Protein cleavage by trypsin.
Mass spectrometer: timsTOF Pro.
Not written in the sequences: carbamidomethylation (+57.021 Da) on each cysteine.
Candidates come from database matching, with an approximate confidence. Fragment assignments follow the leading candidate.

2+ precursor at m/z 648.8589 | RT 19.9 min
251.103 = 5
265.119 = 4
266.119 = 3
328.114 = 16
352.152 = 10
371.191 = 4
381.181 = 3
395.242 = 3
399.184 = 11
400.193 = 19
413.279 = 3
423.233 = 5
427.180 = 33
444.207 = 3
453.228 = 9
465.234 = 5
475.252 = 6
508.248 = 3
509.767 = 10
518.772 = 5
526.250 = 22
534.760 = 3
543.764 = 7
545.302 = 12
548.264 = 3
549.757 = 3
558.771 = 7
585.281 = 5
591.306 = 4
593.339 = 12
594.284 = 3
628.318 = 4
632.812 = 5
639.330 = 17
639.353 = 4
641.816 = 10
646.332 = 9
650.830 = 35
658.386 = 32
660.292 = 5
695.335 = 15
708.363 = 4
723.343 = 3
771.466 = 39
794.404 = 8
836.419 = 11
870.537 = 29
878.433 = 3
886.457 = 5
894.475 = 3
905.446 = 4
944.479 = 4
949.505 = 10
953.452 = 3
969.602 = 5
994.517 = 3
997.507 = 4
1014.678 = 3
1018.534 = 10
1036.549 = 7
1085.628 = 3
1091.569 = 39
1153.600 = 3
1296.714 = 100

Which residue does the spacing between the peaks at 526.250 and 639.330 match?
With a residue mass of 113.084, leucine or isoleucine (L/I) matches the gap of 113.080.

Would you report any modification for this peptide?
None to report.

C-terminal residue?
That is arginine (R).

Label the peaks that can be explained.
545.302 y4, 658.386 y5 +L, 771.466 y6 +L, 870.537 y7 +V, 969.602 y8 +V, 328.114 b3 +PDD, 427.180 b4 +V, 526.250 b5 +V, 639.330 b6 +L, 399.184 a4, 1296.714 p, 371.191 int(LEQ)

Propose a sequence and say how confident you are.
PDDVVLLEQIR, 99%